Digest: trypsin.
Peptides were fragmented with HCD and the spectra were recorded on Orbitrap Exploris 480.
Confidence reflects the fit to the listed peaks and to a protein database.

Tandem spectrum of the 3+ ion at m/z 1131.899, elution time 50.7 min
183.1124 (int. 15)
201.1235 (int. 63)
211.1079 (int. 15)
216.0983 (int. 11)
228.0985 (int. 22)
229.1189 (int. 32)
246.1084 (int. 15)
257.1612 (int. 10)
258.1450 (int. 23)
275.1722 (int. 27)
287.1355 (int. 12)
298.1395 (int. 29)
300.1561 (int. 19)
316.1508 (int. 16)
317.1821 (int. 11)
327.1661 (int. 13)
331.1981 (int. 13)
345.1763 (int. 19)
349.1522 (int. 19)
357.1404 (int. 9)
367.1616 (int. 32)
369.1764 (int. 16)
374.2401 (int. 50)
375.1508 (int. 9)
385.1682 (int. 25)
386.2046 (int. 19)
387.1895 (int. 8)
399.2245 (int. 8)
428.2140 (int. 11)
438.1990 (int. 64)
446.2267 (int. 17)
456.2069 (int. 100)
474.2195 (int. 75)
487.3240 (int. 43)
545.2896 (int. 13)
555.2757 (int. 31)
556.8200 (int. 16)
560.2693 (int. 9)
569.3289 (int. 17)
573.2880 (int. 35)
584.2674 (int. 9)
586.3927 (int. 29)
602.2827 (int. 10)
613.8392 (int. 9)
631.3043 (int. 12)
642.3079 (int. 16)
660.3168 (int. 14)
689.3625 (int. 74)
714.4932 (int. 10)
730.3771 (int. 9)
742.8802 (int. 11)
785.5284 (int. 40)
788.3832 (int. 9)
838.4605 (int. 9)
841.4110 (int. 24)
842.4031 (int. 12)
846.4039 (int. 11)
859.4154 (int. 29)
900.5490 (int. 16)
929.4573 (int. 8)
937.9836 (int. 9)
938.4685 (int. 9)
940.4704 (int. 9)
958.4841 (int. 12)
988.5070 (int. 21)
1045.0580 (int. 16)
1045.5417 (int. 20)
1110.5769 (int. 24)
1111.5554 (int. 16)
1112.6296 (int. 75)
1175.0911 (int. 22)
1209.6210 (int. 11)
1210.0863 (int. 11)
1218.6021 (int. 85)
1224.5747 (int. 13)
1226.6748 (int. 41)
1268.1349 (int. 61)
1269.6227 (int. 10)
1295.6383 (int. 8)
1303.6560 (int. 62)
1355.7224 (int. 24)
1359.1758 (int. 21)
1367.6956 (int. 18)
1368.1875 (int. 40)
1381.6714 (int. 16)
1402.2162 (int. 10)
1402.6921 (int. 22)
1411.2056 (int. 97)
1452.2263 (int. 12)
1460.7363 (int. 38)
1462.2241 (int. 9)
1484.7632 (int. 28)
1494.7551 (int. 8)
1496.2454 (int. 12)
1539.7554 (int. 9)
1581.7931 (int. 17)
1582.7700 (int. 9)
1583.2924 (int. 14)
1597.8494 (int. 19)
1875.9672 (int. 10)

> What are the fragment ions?
275.1722 y2
374.2401 y3
487.3240 y4
586.3927 y5
714.4932 y6
785.5284 y7
900.5490 y8
1112.6296 y10
556.8200 y10^2
1226.6748 y11
613.8392 y11^2
1355.7224 y12
1484.7632 y13
742.8802 y13^2
1597.8494 y14
937.9836 y16^2
988.5070 y17^2
1045.0580 y18^2
1110.5769 y19^2
1175.0911 y20^2
1218.6021 y21^2
1268.1349 y22^2
1303.6560 y23^2
1367.6956 y24^2
1411.2056 y25^2
1460.7363 y26^2
1496.2454 y27^2
1539.7554 y28^2
1583.2924 y29^2
229.1189 b2
316.1508 b3
474.2195 b5
573.2880 b6
660.3168 b7
788.3832 b8
859.4154 b9
958.4841 b10
257.1612 y2-H2O
258.1450 y2-NH3
929.4573 y16-NH3^2
1210.0863 y21-NH3^2
1359.1758 y24-NH3^2
1402.2162 y25-H2O^2
1402.6921 y25-NH3^2
1452.2263 y26-NH3^2
211.1079 b2-H2O
298.1395 b3-H2O
385.1682 b4-H2O
456.2069 b5-H2O
555.2757 b6-H2O
642.3079 b7-H2O
841.4110 b9-H2O
842.4031 b9-NH3
940.4704 b10-H2O
201.1235 a2
446.2267 a5
545.2896 a6
216.0983 internal SQ
228.0985 internal SSA-H2O
246.1084 internal SSA
287.1355 internal SQA
345.1763 internal VSSA
386.2046 internal AVSQ
387.1895 internal AVSE
1368.1875 y24^2 M+1

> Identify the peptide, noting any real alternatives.
EVSSAVSQAVSEMLTNYLEENPDDAKVIVQK
Conf.: confident
Another precursor seems to contribute: IADVGLISLSEDFTIPNFPSK (2+), giving b3 300.1561, y3 331.1981, b4 399.2245, b6 569.3289, y6 689.3625, y12 1381.6714, y13 1494.7551